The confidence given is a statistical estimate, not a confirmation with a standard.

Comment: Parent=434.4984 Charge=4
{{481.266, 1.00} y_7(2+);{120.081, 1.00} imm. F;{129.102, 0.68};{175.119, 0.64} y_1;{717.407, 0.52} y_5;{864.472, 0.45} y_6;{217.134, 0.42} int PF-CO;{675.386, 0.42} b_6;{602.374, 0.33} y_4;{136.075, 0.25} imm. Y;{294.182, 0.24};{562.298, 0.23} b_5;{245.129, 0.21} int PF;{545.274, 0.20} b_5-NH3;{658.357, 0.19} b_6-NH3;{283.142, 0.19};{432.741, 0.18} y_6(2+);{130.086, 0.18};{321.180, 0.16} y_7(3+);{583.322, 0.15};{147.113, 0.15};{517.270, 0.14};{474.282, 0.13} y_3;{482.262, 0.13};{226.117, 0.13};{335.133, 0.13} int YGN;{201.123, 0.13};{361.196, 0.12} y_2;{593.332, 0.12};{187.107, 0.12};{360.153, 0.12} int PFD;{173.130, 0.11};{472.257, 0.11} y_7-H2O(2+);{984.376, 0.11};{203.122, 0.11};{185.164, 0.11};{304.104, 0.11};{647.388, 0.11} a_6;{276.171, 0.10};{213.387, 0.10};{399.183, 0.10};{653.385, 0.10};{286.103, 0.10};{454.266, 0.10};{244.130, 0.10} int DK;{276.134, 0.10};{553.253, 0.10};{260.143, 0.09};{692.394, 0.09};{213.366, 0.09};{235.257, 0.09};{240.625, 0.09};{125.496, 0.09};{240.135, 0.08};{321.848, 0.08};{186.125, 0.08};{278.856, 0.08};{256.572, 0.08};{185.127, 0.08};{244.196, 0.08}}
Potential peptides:
1. KVYGNLVPFDKLWR 99%
Modifications: none
Molecular formula: C84H127N21O19
Precursor error: +1.6 ppm
Share of listed intensity explained: 59%
Bond coverage: 9 of 13
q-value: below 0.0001
Residues the ladder does not order: K1-N5

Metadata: Sample origin: Maribacter sp. MAR_2009_72. The sample: strain: MAR_2009_72 (DSM 29384); material: cells; medium: HaHa_100V with 0.3 g/L casamino acids; treatment: galactose; dose: 2 g/L; time: harvest at OD600 0.25. The protease used was trypsin. Instrument and fragmentation method: Q Exactive HF, HCD.